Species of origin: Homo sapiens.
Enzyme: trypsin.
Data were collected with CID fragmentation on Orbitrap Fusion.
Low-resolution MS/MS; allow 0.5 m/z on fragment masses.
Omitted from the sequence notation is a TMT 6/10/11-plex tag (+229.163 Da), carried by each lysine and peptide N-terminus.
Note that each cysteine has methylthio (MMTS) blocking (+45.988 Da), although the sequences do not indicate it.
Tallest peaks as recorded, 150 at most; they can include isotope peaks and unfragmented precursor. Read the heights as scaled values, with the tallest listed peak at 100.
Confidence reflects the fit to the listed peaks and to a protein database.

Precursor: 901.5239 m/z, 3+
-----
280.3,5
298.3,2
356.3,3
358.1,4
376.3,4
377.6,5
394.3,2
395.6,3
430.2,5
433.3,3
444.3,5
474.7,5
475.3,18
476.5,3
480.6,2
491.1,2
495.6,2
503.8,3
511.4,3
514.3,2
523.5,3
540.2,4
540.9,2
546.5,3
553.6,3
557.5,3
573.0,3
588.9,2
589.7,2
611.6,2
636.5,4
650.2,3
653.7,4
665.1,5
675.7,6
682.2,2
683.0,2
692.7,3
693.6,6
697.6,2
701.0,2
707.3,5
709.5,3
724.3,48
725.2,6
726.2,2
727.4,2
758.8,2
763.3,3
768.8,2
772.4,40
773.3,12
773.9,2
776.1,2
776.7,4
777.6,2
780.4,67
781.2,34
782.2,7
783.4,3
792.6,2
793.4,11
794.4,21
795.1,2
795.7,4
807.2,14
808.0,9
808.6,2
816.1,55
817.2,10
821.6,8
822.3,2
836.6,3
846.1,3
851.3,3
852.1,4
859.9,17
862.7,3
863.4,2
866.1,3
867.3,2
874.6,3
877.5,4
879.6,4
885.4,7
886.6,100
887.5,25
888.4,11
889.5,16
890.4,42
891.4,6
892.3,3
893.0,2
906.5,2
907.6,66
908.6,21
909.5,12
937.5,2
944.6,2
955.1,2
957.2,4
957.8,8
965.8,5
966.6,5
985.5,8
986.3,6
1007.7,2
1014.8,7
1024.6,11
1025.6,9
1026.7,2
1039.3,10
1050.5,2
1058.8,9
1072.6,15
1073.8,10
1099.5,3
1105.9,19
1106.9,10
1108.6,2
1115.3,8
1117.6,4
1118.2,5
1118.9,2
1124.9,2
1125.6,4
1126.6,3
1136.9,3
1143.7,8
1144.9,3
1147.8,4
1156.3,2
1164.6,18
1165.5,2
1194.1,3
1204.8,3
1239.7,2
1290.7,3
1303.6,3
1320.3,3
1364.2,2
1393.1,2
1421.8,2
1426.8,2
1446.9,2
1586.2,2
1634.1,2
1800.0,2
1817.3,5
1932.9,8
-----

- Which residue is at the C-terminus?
  Lysine, K.

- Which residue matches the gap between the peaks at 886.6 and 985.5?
  The observed gap, 98.9, agrees with the residue mass of valine (V), 99.1.

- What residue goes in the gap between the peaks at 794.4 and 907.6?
  The gap comes to 113.2. The residue that fits is leucine or isoleucine (L/I), residue mass 113.1.

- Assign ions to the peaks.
  y1: 376.3
y2: 475.3
y5: 772.4
y6: 886.6
y7: 985.5
y8: 1072.6
y9: 1143.7
y13 2+: 793.4
b5: 794.4
b6: 907.6
b8: 1117.6
b9: 1204.8
b11 2+: 724.3
b12 2+: 780.4
b13 2+: 816.1
b14 2+: 859.9
y9-H2O: 1125.6
b6-NH3: 890.4
b13-H2O 2+: 807.2
b15-NH3: 1800.0
b6-H2O or y15-H2O 2+: 889.5
y2 iso1: 476.5
y5 iso1: 773.3
y6 iso1: 887.5
b6-NH3 iso1: 891.4
b6 iso1: 908.6
y8 iso1: 1073.8
y9-H2O iso1: 1126.6
y9 iso1: 1144.9

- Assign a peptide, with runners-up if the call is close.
  QSTFTLPLSNQLASVNPSLVK (prob. 99%)

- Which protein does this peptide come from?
  Latent-transforming growth factor beta-binding protein 2 (LTBP2, Q14767), residues 455 to 475.